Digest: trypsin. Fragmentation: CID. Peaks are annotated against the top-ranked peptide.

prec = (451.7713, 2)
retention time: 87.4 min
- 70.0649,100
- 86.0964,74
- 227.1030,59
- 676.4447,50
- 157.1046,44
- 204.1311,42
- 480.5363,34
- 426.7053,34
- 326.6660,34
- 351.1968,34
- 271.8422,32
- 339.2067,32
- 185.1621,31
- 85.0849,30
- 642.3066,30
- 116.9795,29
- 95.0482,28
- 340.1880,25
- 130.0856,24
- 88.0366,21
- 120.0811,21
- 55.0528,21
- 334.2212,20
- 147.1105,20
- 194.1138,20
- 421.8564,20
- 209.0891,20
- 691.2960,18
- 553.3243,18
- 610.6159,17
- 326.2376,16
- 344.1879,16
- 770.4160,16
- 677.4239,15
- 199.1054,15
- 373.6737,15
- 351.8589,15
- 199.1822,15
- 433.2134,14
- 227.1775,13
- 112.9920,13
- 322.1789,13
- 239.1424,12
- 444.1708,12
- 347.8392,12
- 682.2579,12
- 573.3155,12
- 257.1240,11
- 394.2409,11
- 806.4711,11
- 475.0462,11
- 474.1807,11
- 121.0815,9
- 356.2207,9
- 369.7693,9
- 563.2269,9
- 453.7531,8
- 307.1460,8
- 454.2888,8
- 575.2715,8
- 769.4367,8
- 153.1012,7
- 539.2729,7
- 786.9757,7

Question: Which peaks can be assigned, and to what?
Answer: 70.06 = immonium P | 86.10 = immonium L/I | 120.08 = immonium F | 130.09 = y1-NH3 | 147.11 = y1 | 199.11 = a2 | 204.13 = y2 | 209.09 = b2-H2O | 227.10 = b2 | 322.18 = b3-H2O | 340.19 = b3 | 351.20 = y3 | 394.24 = y7-H2O^2 | 676.44 = y6

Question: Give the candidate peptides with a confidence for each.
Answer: PELIVFGK (good)